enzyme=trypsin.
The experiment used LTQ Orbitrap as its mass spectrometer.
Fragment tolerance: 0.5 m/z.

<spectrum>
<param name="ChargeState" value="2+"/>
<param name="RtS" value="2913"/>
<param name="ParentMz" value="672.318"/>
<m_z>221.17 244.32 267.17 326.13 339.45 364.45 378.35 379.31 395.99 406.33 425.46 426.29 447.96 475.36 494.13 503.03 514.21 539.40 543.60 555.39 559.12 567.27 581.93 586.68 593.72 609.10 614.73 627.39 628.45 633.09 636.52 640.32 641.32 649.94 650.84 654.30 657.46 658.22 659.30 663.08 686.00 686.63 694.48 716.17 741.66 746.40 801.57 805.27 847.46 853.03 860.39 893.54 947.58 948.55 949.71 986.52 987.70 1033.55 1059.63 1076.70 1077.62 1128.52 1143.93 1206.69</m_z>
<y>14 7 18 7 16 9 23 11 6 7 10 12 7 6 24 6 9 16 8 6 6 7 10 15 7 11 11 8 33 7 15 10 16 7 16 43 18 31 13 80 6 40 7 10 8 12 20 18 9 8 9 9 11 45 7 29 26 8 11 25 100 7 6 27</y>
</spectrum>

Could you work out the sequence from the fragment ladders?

Precursor neutral mass is 1342.621 Da (m/z 672.318, charge state 2+).

Stepping through the y ions from the C-terminus, beginning from water plus a proton (19.018):
y ion 339.45: +320.43 = a mass that would fit C(+57.02) + C(+57.02)
y ion 426.29: +86.84 = S
y ion 539.40: +113.11 = L/I
y ion 686.63: +147.23 = F
y ion 801.57: +114.94 = D
y ion 948.55: +146.98 = F
y ion 1077.62: +129.07 = E
y ion 1206.69: +129.07 = E
The gap from the last y ion to the whole peptide (MH+) is 136.94, which corresponds to H

b ladder from the N-terminus, baseline proton = 1.007:
b2 267.17: +266.16 = tentatively E + H, order unknown
b ion 658.22: +391.05 = residues left unassigned
b ion 805.27: +147.05 = F

Result: HEEFDFLS[gap 320.43], incomplete where a mass is shown. Leu and Ile weigh the same, so both are written L.

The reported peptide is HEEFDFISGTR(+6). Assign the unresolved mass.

320.43 Da is GTR(+6), whose residues add up to 320.190.
Calculated mass 1342.625 Da; observed 1342.621 Da.

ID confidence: very high
Fragment assignments: 339.45 y(3), 426.29 y(4), 539.40 y(5), 686.63 y(6), 801.57 y(7), 948.55 y(8), 1077.62 y(9), 1206.69 y(10), 267.17 b(2), 658.22 b(5), 805.27 b(6), 1059.63 y(9)-H2O, 378.35 b(3)-H2O, 640.32 b(5)-H2O, 663.08 parent-H2O++, 659.30 b(5) isotope, 949.71 y(8) isotope